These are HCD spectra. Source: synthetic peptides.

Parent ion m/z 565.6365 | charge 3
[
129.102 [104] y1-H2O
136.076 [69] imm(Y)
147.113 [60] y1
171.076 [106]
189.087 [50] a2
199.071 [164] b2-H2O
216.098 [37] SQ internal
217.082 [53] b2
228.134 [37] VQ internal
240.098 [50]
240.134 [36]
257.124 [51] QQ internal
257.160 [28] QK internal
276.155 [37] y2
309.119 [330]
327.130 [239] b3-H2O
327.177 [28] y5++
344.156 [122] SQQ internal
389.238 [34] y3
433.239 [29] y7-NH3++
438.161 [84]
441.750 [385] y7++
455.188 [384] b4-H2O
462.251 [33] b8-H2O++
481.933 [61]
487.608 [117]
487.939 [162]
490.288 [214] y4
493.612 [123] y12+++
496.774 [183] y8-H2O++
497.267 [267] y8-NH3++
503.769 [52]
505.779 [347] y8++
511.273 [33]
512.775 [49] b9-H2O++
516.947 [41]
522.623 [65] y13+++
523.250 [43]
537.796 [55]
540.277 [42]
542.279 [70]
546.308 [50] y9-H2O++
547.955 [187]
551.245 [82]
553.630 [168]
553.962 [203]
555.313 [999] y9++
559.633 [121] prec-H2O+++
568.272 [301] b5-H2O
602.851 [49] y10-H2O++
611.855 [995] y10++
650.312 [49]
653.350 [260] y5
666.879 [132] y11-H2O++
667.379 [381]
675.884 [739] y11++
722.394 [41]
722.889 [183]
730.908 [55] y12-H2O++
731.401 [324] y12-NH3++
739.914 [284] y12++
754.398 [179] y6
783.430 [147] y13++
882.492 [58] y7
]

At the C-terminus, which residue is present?
Residue: lysine (K).

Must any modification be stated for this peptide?
None to report.

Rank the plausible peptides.
ESQQLVQKTYTLEK (99%)